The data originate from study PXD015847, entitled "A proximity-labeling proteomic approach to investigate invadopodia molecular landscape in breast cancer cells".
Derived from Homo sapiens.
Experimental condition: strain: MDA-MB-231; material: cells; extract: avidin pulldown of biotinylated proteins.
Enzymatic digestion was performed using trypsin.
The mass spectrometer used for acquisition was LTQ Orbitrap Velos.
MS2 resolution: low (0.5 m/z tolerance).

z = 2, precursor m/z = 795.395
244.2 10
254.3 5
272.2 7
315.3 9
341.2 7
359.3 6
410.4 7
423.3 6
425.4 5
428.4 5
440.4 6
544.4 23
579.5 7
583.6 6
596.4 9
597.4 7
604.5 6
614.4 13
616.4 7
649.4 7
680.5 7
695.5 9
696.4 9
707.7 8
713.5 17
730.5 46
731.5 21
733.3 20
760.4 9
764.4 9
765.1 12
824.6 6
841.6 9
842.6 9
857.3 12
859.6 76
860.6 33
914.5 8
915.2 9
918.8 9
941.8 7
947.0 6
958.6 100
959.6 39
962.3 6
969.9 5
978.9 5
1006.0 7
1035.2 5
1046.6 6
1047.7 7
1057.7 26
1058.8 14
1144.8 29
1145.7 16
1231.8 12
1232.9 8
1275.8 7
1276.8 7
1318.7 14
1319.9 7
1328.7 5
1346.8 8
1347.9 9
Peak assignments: y3 315.3 | y5 544.4 | y6 730.5 | y7 859.6 | y8 958.6 | y9 1057.7 | y10 1144.8 | y11 1231.8 | y11^2 616.4 | y12 1318.7 | b2 272.2 | b3 359.3 | b7 731.5 | b9 1046.6 | b11 1275.8 | b12 1346.8 | y4-H2O 425.4 | y7-H2O 841.6 | b2-H2O 254.3 | b3-H2O 341.2 | b4-H2O 428.4 | b6-H2O 614.4 | b12-H2O 1328.7 | a6 604.5 | y2 or a2 244.2 | b8-H2O or y7-NH3 842.6 | y8 13C 959.6 | y9 13C 1058.8 | y10 13C 1145.7 | y11 13C 1232.9
Matches:
1. [Formyl]-KDSSSVVEWTQAPK [65%]
2. K[Formyl]DSSSVVEWTQAPK [20%]
3. something else [15%]
Positional isomers that this scan does not fully resolve.
From protein: TBC1 domain family member 15 (TBC1D15, Q8TC07) | Residues: 68-81 | Species: Homo sapiens | Observed mass: 1588.775 Da